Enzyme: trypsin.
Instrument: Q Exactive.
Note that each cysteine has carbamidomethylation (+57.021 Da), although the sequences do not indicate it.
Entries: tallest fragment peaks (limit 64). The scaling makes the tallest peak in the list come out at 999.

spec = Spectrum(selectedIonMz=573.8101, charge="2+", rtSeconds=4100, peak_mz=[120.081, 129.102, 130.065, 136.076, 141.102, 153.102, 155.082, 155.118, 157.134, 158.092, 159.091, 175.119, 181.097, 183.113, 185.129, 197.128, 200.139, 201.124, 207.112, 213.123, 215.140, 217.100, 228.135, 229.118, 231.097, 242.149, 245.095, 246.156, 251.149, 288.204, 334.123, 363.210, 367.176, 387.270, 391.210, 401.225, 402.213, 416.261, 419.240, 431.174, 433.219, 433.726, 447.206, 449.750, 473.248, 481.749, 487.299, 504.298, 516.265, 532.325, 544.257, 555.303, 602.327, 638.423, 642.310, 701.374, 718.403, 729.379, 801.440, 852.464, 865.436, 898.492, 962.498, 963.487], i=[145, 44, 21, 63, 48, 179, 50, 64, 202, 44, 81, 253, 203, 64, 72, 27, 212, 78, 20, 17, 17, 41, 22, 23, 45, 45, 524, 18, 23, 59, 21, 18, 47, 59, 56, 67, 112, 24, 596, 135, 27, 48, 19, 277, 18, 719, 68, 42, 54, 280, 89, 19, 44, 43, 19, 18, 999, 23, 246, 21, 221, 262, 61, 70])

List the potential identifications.
LAPM(ox)WLPFR [99%]

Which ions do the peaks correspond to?
175.119  y1
419.240  y3
532.325  y4
718.403  y5
865.436  y6
433.219  y6^2+
962.498  y7
481.749  y7^2+
185.129  b2
158.092  y1-NH3
401.225  y3-H2O
402.213  y3-NH3
701.374  y5-NH3
801.440  y6-CH4SO
898.492  y7-CH4SO
449.750  y7-CH4SO^2+
157.134  a2
217.100  int PM(ox)-CO
245.095  int PM(ox)
334.123  int M(ox)W
431.174  int PM(ox)W
447.206  int M(ox)WL
544.257  int PM(ox)WL
120.081  F immonium
159.091  W immonium
963.487  y7 isotope

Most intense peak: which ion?
The peak at m/z 718.403 is assigned to y5, which represents the last 5 residues (WLPFR), charge 1+.

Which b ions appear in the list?
b2.